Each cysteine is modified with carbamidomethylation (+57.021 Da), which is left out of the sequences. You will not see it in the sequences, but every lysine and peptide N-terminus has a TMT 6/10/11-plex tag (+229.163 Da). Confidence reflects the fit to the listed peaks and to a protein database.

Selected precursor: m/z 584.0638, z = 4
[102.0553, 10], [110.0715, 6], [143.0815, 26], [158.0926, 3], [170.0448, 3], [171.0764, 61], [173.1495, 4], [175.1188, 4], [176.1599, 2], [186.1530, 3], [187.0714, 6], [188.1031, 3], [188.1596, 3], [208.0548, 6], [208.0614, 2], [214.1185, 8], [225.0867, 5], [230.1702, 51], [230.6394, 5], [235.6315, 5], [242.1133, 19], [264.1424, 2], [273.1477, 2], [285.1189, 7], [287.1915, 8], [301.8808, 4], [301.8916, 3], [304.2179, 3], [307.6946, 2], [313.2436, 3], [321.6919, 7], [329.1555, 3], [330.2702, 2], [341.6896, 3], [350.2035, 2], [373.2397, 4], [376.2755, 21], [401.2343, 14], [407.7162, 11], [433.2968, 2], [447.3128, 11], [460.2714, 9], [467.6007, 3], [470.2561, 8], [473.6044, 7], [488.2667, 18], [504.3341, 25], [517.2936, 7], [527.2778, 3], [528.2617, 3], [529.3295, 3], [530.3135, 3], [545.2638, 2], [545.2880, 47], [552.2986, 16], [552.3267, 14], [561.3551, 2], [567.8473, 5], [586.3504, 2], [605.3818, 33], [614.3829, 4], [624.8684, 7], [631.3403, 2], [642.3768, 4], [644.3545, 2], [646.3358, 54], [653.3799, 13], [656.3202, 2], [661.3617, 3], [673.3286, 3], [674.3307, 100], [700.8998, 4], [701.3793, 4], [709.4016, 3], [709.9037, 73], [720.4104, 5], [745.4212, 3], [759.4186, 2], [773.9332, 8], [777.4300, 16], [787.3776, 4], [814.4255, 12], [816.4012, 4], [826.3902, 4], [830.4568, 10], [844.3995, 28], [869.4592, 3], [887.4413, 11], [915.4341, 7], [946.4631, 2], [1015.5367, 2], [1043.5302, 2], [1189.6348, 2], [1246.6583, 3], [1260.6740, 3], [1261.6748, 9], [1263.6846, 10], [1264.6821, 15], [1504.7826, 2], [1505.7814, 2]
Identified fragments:
mz,ion
376.28,y1
447.31,y2
504.33,y3
605.38,y4
720.41,y5
777.43,y6
567.85,y7++
624.87,y8++
653.38,y9++
709.90,y10++
473.60,y10+++
745.42,y11++
773.93,y12++
830.46,y13++
287.19,b1
401.23,b2
488.27,b3
545.29,b4
674.33,b5
787.38,b6
844.40,b7
915.43,b8
759.42,y6-H2O
700.90,y10-H2O++
470.26,b3-H2O
527.28,b4-H2O
528.26,b4-NH3
656.32,b5-H2O
826.39,b7-H2O
373.24,a2
460.27,a3
517.29,a4
646.34,a5
816.40,a7
887.44,a8
143.08,internal-P(ox)G-CO
171.08,internal-P(ox)G
187.07,internal-GE
242.11,internal-P(ox)GA
285.12,internal-P(ox)GN
529.33,internal-GNK
530.31,internal-KGD
586.35,internal-GNKG
642.38,internal-P(ox)GNK
644.35,internal-NKGD
814.43,internal-P(ox)GNKGD
102.06,E immonium
230.17,whole tag
Suggested sequence: GNSGEP(ox)GAP(ox)GNKGDTGAK [90%]
Elemental formula: C88[13C]12H164N25[15N]3O35; Calculated monoisotopic mass: 2332.2228 Da; Protein's organism: Mus musculus; Measured neutral mass: 2332.226 Da

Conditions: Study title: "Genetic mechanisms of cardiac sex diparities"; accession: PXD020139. Organism of origin: Mus musculus. Experimental condition: material: heart; mixed conditions: sexes and strains or genotypes in one TMT set; fraction: 3. Peptides were produced with trypsin as the protease. Fragmentation: HCD; instrument: Q Exactive HF.